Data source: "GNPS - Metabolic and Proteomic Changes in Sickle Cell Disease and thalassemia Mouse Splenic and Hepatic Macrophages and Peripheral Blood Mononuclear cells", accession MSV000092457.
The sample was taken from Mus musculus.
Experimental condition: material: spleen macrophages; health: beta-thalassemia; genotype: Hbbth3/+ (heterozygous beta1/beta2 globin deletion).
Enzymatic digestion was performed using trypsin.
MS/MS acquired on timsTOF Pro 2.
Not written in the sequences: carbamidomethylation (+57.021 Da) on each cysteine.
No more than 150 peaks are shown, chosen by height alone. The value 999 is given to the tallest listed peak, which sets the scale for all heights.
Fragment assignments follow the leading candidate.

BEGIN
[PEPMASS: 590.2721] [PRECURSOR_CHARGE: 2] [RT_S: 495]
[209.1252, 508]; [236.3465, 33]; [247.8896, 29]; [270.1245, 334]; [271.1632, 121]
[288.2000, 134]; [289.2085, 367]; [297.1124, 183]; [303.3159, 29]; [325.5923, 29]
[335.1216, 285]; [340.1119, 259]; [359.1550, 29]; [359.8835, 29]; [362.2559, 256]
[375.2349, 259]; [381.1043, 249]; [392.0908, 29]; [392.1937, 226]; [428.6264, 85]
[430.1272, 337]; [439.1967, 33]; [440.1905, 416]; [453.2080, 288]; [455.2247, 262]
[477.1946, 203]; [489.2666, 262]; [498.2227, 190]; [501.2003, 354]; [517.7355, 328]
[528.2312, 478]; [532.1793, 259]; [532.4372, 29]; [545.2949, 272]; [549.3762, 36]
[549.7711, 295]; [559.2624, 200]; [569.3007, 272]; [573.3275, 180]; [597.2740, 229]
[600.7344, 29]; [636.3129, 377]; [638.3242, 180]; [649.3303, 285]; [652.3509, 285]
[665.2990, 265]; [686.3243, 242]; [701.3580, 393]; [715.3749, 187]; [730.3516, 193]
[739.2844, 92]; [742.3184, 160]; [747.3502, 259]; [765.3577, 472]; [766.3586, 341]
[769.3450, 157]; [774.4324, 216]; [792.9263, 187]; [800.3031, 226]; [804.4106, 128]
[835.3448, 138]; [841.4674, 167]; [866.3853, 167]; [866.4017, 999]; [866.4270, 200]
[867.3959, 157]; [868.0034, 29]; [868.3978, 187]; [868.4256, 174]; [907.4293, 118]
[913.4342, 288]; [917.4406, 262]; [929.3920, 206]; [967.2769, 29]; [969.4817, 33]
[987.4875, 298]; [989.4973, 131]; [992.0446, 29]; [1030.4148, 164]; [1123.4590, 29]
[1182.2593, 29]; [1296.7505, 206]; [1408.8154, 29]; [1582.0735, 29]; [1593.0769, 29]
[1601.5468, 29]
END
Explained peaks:
866.4017	y7
765.3577	y6
701.3580	y6-64
636.3129	y5
766.3586	y6 isotope
517.7355	y9-17^2+
987.4875	y9-64
375.2349	y3
747.3502	y6-18
288.2000	y2
Best hit: AGGQTEM[Oxidation]NSLR (secure)
Formula: C45H78N16O19S; Intensity explained: 22%; Bonds covered: 5 of 10; Taxon: Mus musculus; Observed mass: 1178.530 Da; Order not shown by the fragments: A1-Q4, M7-N8, L10-R11